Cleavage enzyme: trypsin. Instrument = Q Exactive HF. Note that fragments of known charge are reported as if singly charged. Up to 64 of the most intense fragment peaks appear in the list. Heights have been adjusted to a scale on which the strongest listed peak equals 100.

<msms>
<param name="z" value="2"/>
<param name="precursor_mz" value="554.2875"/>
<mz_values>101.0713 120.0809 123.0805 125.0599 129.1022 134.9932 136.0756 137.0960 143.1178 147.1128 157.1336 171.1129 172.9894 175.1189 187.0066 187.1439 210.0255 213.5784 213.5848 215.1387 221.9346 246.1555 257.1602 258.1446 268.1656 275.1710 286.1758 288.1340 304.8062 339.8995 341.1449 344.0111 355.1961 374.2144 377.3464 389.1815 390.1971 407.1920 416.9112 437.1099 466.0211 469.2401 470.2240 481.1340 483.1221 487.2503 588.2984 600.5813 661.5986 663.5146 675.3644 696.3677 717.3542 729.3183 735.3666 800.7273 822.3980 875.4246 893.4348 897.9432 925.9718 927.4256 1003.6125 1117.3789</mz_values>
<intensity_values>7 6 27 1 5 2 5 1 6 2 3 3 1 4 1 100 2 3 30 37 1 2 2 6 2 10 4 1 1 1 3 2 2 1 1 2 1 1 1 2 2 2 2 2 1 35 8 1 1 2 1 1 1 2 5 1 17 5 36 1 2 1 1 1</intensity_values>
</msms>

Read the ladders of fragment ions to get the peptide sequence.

Precursor m/z 554.2875, charge 2+, neutral mass 1106.560 Da.

y ions read from the C-terminal end; the starting point is water plus a proton (19.018):
y1 147.1128: +128.0950 = K
y2 275.1710: +128.0582 = Q
y3 390.1971: +115.0261 = D
y4 487.2503: +97.0532 = P
y5 588.2984: +101.0481 = T
y6 735.3666: +147.0682 = F
y7 822.3980: +87.0314 = S
y8 893.4348: +71.0368 = A
What is left from the last y ion to MH+: 214.13 = possibly L/I + T (order not shown)

The b series goes from the N-terminus, and its starting value is a proton (1.007):
b2 215.1387: +214.1314 = possibly L/I + T (order not shown)
b3 286.1758: +71.0371 = A

From these steps alone: [214.1314]ASFTPDQK.

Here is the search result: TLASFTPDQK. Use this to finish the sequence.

214.1314 = TL (calculated 214.132)
Its calculated mass is 1106.561 Da, and the precursor gives 1106.560.

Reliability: 99%
Fragment ions: Imm-Q 101.0713, Imm-F 120.0809, y1-H2O 129.1022, y1 147.1128, a2 187.1439, b2 215.1387, y2-H2O 257.1602, y2-NH3 258.1446, b3-H2O 268.1656, y2 275.1710, b3 286.1758, internal-PDQ 341.1449, b4-H2O 355.1961, y3 390.1971, internal-ASFT 407.1920, y4-H2O 469.2401, y4-NH3 470.2240, y4 487.2503, y5 588.2984, y6-H2O 717.3542, y6 735.3666, y7 822.3980, y8-H2O 875.4246, y8 893.4348